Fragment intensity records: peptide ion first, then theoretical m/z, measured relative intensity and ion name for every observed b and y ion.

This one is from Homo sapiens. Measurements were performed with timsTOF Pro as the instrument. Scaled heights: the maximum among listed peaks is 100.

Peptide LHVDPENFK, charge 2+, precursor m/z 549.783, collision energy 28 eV
251.150 49% "b2"
350.219 27% "b3"
408.224 18% "y3"
465.246 56% "b4"
537.267 29% "y4"
562.298 34% "b5"
634.320 43% "y5"
691.341 27% "b6"
749.346 62% "y6"
805.384 17% "b7"
848.415 100% "y7"
952.452 23% "b8"
985.474 23% "y8"

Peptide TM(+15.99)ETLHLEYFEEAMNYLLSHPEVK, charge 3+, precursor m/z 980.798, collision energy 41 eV
375.224 88% "y3"
472.277 65% "y4"
609.336 52% "y5"
696.367 34% "y6"
729.324 30% "b6"
770.337 42% "b12 2+"
805.856 100% "b13 2+"
809.452 29% "y7"
922.536 53% "y8"
928.398 94% "b15 2+"
971.450 53% "b8"
1009.929 67% "b16 2+"
1066.471 83% "b17 2+"
1330.682 28% "y11"
1530.762 29% "y13"

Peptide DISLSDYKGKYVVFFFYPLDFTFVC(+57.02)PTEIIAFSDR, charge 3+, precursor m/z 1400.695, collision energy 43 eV
377.178 100% "y3"
595.283 70% "y5"
955.490 53% "b16 2+"
1148.595 62% "y10"
1308.625 75% "y11"

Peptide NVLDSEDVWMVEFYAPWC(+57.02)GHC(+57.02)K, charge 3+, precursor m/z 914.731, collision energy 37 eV
327.203 78% "b3"
442.230 40% "b4"
472.697 72% "y7 2+"
501.224 57% "y4"
589.747 47% "y9 2+"
661.254 70% "y5"
847.334 100% "y6"
872.400 33% "b8"
944.387 57% "y7"
985.431 85% "y15 2+"
1015.424 29% "y8"
1208.495 50% "y19 2+"
1265.037 59% "y20 2+"
1454.598 57% "y11"

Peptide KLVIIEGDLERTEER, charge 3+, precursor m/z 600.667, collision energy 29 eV
341.255 35% "b3"
454.339 30% "b4"
466.743 97% "y7 2+"
552.768 39% "y9 2+"
567.423 33% "b5"
617.289 62% "y10 2+"
673.831 100% "y11 2+"
696.465 29% "b6"
730.373 54% "y12 2+"
779.907 42% "y13 2+"
813.441 27% "b14 2+"
836.449 68% "y14 2+"
868.514 32% "b8"
1233.571 15% "y10"

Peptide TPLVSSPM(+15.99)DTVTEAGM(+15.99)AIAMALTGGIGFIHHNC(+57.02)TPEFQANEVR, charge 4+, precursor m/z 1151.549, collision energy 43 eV
312.192 60% "b3"
585.324 84% "b6"
588.310 81% "y5"
829.412 39% "b8"
869.889 100% "y14 2+"
999.966 61% "y16 2+"
1113.529 60% "y19 2+"
1142.040 24% "y20 2+"
1192.564 21% "y21 2+"

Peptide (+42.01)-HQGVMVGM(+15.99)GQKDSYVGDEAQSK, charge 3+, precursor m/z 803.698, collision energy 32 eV
433.241 52% "y4"
663.800 100% "b12 2+"
694.334 80% "b6"
707.316 20% "b13 2+"
734.332 43% "y7"
788.848 99% "b14 2+"
833.400 33% "y8"
838.382 50% "b15 2+"
866.893 62% "b16 2+"
924.406 61% "b17 2+"
996.463 78% "y9"
1083.471 91% "b10"
1083.495 47% "y10"
1131.991 51% "b21 2+"
1198.522 28% "y11"